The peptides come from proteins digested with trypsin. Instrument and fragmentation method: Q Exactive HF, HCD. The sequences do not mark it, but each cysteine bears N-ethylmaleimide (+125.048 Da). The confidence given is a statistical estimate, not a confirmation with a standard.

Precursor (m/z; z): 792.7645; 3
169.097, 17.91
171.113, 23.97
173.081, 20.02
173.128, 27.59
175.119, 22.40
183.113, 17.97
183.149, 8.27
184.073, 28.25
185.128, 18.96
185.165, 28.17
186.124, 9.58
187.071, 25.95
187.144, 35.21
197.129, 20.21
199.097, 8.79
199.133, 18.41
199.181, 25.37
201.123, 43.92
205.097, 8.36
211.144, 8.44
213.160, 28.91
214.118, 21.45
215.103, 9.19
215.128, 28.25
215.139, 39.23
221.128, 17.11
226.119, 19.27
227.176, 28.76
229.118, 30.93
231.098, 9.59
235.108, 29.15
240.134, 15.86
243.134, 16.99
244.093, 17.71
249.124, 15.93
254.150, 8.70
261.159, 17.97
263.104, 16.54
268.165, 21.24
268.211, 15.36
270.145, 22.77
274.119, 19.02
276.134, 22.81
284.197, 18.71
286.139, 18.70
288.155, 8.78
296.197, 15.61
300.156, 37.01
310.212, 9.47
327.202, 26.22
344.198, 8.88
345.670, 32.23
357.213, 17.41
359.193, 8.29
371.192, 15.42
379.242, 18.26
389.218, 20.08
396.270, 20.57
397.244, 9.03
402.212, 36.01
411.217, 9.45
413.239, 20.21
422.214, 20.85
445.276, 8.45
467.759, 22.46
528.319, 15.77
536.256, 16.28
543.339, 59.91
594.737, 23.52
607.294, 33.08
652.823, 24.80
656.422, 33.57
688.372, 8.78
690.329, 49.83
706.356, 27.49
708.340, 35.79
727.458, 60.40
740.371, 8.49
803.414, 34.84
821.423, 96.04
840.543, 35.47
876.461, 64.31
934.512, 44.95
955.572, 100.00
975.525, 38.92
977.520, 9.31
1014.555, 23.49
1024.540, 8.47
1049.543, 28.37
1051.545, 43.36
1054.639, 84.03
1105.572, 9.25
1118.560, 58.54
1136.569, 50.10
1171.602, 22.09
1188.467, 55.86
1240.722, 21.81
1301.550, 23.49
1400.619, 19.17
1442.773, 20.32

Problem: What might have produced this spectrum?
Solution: HNAVNATLIDSWVDIAIFQLK[+8.0142]
Probability correct: 99%
Alternatives: none found

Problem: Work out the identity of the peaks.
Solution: [(955.57, "y8"), (821.42, "b8"), (1054.64, "y9"), (727.46, "y6"), (543.34, "y4"), (1118.56, "b11-H2O"), (1136.57, "b11"), (690.33, "b7-H2O"), (934.51, "b9"), (201.12, "int(ID-CO)"), (215.14, "int(TL)"), (300.16, "int(DIA)"), (402.21, "b8-H2O^2"), (708.34, "b7"), (840.54, "y7"), (187.14, "int(TL-CO)"), (803.41, "b8-H2O"), (656.42, "y5"), (607.29, "b6"), (345.67, "b7-H2O^2"), (229.12, "int(ID)"), (227.18, "int(LI)"), (1049.54, "b10"), (199.18, "int(LI-CO)"), (652.82, "b12-H2O^2"), (171.11, "int(AV)"), (276.13, "int(FQ)"), (467.76, "b9^2"), (1240.72, "y10"), (214.12, "int(VN)"), (422.21, "b4"), (396.27, "y3"), (1442.77, "y12"), (197.13, "int(TL-H2O)"), (413.24, "int(DIAI)"), (389.22, "int(IFQ)"), (274.12, "int(SW)"), (185.13, "int(IA)"), (379.24, "y3-NH3"), (261.16, "int(IF)"), (536.26, "b5"), (268.21, "y2"), (186.12, "int(VN-CO)"), (411.22, "b8^2"), (215.10, "int(VD)")]

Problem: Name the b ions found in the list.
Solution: b4, b5, b6, b7, b8, b9, b10 and b11.

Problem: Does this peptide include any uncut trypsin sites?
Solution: No.

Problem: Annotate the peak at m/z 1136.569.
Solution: Identity of m/z 1136.569: b11 - the first 11 residues (HNAVNATLIDS), charge 1+.